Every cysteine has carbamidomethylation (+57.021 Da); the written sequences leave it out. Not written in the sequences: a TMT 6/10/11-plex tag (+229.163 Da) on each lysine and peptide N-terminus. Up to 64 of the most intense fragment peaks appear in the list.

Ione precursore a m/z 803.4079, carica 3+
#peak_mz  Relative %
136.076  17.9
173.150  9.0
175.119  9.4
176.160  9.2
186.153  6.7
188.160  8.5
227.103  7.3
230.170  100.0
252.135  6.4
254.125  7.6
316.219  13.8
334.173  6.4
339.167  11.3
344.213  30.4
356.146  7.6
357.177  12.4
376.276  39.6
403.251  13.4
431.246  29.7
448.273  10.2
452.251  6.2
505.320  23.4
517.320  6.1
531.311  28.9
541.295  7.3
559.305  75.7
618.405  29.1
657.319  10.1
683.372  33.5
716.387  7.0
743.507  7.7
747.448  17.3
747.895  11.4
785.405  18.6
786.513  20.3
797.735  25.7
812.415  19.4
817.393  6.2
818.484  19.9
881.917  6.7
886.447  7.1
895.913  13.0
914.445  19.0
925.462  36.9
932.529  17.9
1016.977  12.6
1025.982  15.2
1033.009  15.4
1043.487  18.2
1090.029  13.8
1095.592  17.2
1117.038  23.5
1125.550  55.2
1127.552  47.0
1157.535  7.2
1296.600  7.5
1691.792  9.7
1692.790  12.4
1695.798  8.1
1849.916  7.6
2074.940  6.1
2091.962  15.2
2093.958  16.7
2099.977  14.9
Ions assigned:
m/z 136.076: imm(Y)
m/z 227.103: int. PE
m/z 230.170: tag ion
m/z 316.219: a1
m/z 344.213: b1
m/z 356.146: int. PEE
m/z 376.276: y1
m/z 403.251: a2
m/z 431.246: b2
m/z 505.320: y2
m/z 531.311: a3
m/z 541.295: b3-18
m/z 559.305: b3
m/z 618.405: y3
m/z 657.319: b9(2+)
m/z 683.372: y9(2+)
m/z 747.448: y4
m/z 747.895: y10(2+)
m/z 785.405: b5
m/z 797.735: precursor-17(3+)
m/z 812.415: y11(2+)
m/z 818.484: y5
m/z 886.447: a6
m/z 895.913: b13(2+)
m/z 914.445: b6
m/z 925.462: y13(2+)
m/z 932.529: y6
m/z 1016.977: b15(2+)
m/z 1033.009: y15(2+)
m/z 1043.487: b7
m/z 1095.592: y7
m/z 1157.535: b8
m/z 1296.600: b9-17
m/z 1849.916: y13
Matches: {"NSQPEEENRYNAELEK": "firm"}
Theoretical neutral mass: 2407.2021 Da
Mass error: -0.1 ppm
Backbone bonds with an ion: 14 of 15
Protein match: Serine/threonine-protein phosphatase Pgam5, mitochondrial (Pgam5, O46084)
Position in protein: 65-80
Taxon: Drosophila melanogaster
Order taken from the database: P4-E5

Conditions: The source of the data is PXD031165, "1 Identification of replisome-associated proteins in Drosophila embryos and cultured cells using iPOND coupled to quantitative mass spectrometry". The sample derives from Drosophila melanogaster. Sample details: extract: iPOND streptavidin pull-down of EdU-labelled nascent chromatin; multiplexed conditions: EdU pulse and thymidine chase replicates. Digestion: trypsin. Fragment ions were generated by HCD.